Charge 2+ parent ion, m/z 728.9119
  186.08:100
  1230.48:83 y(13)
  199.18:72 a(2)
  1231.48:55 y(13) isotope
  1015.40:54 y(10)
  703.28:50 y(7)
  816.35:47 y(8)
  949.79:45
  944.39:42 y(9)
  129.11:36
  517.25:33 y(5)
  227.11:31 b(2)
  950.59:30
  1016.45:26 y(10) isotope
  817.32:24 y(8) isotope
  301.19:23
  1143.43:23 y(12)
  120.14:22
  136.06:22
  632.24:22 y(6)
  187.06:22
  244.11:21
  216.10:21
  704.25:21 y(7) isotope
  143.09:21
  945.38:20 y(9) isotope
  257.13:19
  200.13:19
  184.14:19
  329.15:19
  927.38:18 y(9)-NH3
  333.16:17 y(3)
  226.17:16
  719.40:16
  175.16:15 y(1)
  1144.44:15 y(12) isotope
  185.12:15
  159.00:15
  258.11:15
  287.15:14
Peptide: IISGAAQLADALGTR [near certain]
Mods: none | Formula: C62H109N19O21 | Calculated mass: 1455.8045 Da | Precursor error: +3.2 ppm | Share of listed intensity explained: 56% | Backbone bonds with an ion: 10 of 14 | Protein: ILEI/PANDER domain-containing protein (A0A913XWV2) | Protein positions: 316-330 | Precursor neutral mass: 1455.809 Da | Order not shown by the fragments: G4-A5, A11-L12, G13-T14

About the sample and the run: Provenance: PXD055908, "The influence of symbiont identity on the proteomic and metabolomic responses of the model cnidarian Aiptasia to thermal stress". Sample from Exaiptasia diaphana. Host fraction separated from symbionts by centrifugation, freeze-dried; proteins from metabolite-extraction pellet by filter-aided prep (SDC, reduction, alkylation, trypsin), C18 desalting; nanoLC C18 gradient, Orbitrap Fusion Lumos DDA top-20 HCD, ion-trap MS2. The sample: material: host tissue fraction (symbionts removed). The protease here was trypsin. Data were collected with HCD fragmentation on Orbitrap Fusion Lumos. Fragment tolerance: 0.5 m/z.